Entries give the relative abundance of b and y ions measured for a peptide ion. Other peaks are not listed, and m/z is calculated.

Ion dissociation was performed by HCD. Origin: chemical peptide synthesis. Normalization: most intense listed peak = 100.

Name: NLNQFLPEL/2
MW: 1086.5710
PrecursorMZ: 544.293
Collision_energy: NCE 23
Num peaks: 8
132.102 29 y1
228.134 6 b2
358.197 100 y3
470.236 9 b4
471.281 6 y4
617.304 22 b5
730.388 52 b6
956.484 18 b8

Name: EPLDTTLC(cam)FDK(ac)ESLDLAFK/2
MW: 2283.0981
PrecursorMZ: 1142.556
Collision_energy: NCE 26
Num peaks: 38
147.113 9 y1
227.103 3 b2
294.181 34 y2
340.187 1 b3
365.218 30 y3
455.214 5 b4
478.302 21 y4
556.261 8 b5
593.329 23 y5
657.309 8 b6
706.413 9 y6
746.337 3 b12^2
757.863 5 y12^2
770.393 12 b7
789.853 1 b13^2
793.445 35 y7
814.405 5 y13^2
864.929 1 y14^2
903.909 2 b15^2
915.453 4 y15^2
922.488 20 y8
930.424 7 b8
972.967 4 y16^2
1077.492 4 b9
1078.035 11 y18^2
1092.594 25 y9
1192.519 6 b10
1207.620 41 y10
1354.689 54 y11
1362.625 5 b11
1491.667 2 b12
1514.720 100 y12
1627.804 36 y13
1691.783 1 b14
1728.851 21 y14
1806.810 3 b15
1829.899 9 y15
1944.926 6 y16

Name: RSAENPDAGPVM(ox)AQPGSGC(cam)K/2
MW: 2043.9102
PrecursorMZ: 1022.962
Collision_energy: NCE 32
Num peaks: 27
147.113 2 y1
307.143 4 y2
364.165 10 y3
444.220 7 b4
451.197 5 y4
508.218 2 y5
547.765 2 b11^2
558.263 14 b5
605.271 100 y6
621.283 3 b12^2
656.801 1 b13^2
733.330 2 y7
770.343 35 b7
804.367 6 y8
841.380 12 b8
898.401 9 b9
951.402 3 y9
1094.522 12 b11
1147.523 2 y11
1204.545 4 y12
1241.558 4 b12
1275.582 10 y13
1312.595 4 b13
1440.654 33 b14
1487.662 4 y15
1681.760 2 b17
1738.781 1 b18

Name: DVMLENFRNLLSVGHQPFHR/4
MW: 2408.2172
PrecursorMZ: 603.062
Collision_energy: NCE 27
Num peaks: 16
175.119 3 y1
215.103 19 b2
346.143 5 b3
411.212 1 y6^2
439.723 3 y7^2
532.773 5 y9^2
556.299 9 y4
569.978 1 y14^3
589.315 5 y10^2
607.992 5 y15^3
651.006 22 y16^3
684.358 3 y5
688.701 39 y17^3
732.381 100 y18^3
821.417 3 y6
878.438 3 y7

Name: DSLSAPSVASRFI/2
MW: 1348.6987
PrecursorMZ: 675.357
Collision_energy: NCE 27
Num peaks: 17
203.066 5 b2
279.170 2 y2
316.150 6 b3
403.182 9 b4
435.271 2 y3
438.751 23 y8^2
474.219 6 b5
474.269 3 y9^2
522.303 5 y4
574.327 2 y11^2
593.341 11 y5
692.409 3 y6
779.441 4 y7
876.494 100 y8
947.531 13 y9
1034.563 16 y10
1071.543 1 b11

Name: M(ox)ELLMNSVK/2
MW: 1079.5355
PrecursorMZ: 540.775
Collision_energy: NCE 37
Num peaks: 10
147.113 56 y1
246.181 20 y2
277.085 64 b2
333.213 34 y3
390.169 67 b3
447.256 62 y4
578.297 86 y5
691.381 100 y6
804.465 58 y7
933.507 12 y8

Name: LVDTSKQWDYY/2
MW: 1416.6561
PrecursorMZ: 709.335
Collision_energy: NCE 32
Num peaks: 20
182.081 89 y1
213.160 100 b2
328.187 40 b3
345.145 87 y2
429.234 12 b4
460.171 4 y3
516.266 10 b5
537.267 3 b9^2
618.798 3 b10^2
644.361 14 b6
772.420 41 b7
774.309 12 y5
902.404 17 y6
958.499 11 b8
989.436 20 y7
1073.526 60 b9
1090.484 14 y8
1205.511 40 y9
1236.589 4 b10
1304.579 5 y10

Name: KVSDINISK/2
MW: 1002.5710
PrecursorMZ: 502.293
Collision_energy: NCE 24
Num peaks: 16
147.113 20 y1
228.171 30 b2
234.145 36 y2
315.203 2 b3
347.229 6 y3
385.724 2 b7^2
429.240 4 b8^2
430.230 16 b4
461.272 8 y4
574.356 20 y5
657.357 8 b6
689.383 6 y6
770.441 14 b7
776.415 100 y7
857.473 12 b8
875.483 64 y8

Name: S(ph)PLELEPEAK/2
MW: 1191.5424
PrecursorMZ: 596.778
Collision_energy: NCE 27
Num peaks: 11
147.113 15 y1
218.150 17 y2
265.058 4 b2
378.142 13 b3
444.245 35 y4
507.185 8 b4
513.279 16 y9^2
573.288 18 y5
686.372 31 y6
815.415 100 y7
928.499 17 y8

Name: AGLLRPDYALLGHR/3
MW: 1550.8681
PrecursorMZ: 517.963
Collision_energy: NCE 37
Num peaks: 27
129.066 6 b2
156.593 3 y2^2
175.119 41 y1
185.103 3 y3^2
241.645 9 y4^2
242.150 8 b3
298.187 4 y5^2
312.178 9 y2
369.199 86 y3
443.743 8 b8^2
479.261 6 b9^2
482.283 100 y4
511.335 10 b5
521.277 3 y9^2
595.367 54 y5
599.328 10 y10^2
655.870 33 y11^2
666.405 14 y6
712.412 19 y12^2
723.415 59 b7
740.923 52 y13^2
829.468 17 y7
886.478 39 b8
944.495 2 y8
957.515 51 b9
1041.548 14 y9
1070.599 18 b10

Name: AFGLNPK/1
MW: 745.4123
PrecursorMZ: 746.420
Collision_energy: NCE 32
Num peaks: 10
147.113 17 y1
219.113 18 b2
244.166 100 y2
276.134 68 b3
358.208 54 y3
389.218 18 b4
471.293 3 y4
503.261 18 b5
528.314 18 y5
675.382 6 y6